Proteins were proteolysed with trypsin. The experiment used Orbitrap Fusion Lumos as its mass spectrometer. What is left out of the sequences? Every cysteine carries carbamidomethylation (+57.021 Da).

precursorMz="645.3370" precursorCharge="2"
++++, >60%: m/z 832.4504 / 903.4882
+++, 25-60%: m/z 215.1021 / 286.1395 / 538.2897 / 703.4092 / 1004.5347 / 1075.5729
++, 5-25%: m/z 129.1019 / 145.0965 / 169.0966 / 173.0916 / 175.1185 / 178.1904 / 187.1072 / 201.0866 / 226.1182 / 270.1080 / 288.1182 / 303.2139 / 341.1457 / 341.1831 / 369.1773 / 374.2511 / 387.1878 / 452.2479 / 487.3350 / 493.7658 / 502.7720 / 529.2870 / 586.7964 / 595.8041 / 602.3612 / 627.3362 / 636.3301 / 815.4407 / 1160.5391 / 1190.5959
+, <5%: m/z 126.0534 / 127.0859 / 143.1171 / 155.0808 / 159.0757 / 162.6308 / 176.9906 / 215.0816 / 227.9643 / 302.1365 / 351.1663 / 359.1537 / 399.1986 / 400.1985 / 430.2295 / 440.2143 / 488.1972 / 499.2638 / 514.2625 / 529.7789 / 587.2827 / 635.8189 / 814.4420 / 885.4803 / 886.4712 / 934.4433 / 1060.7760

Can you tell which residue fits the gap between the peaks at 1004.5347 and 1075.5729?
The difference is 71.0382, which corresponds to alanine (A), residue mass 71.0371.

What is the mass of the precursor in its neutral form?
Result 1288.659 Da; calc: (m/z − 1.00728) × 2.

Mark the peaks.
int(AT-CO) (145.0965) | int(AT-H2O) (155.0808) | int(AT) (173.0916) | y1 (175.1185) | a2 (187.1072) | int(AE) (201.0866) | b2 (215.1021) | int(DAT-H2O) (270.1080) | b3 (286.1395) | int(DAT) (288.1182) | int(TAE) (302.1365) | y2 (303.2139) | int(DATA) (359.1537) | b4-H2O (369.1773) | y3 (374.2511) | b4 (387.1878) | b5-H2O (440.2143) | y8++ (452.2479) | y4 (487.3350) | y9-H2O++ (493.7658) | y9++ (502.7720) | y10-H2O++ (529.2870) | y10-NH3++ (529.7789) | y10++ (538.2897) | y11-H2O++ (586.7964) | y11++ (595.8041) | y5 (602.3612) | prec-H2O++ (636.3301) | y6 (703.4092) | y7-H2O (814.4420) | y7 (832.4504) | y8-H2O (885.4803) | y8 (903.4882) | y9 (1004.5347) | y10 (1075.5729) | y11 (1190.5959)

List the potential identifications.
{"VDATAETDLAKR": 0.99}

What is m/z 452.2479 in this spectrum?
The peak at m/z 452.2479 is assigned to y8++, which represents the last 8 residues (AETDLAKR), charge 2+.

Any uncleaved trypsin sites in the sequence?
Total missed: 1 (after K11).